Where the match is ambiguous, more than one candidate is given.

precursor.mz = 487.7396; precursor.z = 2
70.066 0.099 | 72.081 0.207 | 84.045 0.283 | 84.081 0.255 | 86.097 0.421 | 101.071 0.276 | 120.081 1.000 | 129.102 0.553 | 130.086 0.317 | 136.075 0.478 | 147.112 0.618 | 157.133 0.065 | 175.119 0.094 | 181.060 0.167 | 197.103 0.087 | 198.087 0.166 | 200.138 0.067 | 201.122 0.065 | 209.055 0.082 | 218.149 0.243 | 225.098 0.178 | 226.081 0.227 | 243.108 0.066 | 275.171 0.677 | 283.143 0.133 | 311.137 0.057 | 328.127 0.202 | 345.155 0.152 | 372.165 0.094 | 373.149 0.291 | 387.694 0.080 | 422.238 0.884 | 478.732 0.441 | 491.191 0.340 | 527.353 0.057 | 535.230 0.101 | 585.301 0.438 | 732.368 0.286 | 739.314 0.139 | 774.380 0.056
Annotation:
- imm. Q-NH3, 84.045
- imm. K-NH3, 84.081
- a1, 101.071
- imm. F, 120.081
- y1-H2O, 129.102
- y1-NH3, 130.086
- imm. Y, 136.075
- y1, 147.112
- y2-H2O, 200.138
- y2-NH3, 201.122
- y2, 218.149
- b2-H2O, 225.098
- b2-NH3, 226.081
- b2, 243.108
- y3, 275.171
- internal FY-CO, 283.143
- internal FY, 311.137
- b3-H2O, 372.165
- b3-NH3, 373.149
- y4, 422.238
- precursor-H2O++, 478.732
- b4-H2O, 535.230
- y5, 585.301
- y6, 732.368
- b6-H2O, 739.314
ID: QNFYFGAK (prob. 99%)
Calculated monoisotopic mass: 973.4658 Da
Explained intensity: 78%
Observed mass: 973.465 Da

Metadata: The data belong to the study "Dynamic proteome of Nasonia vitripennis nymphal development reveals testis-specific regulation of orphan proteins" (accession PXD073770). The sample was taken from Nasonia vitripennis. The protease here was trypsin. The instrument used was Q Exactive HF.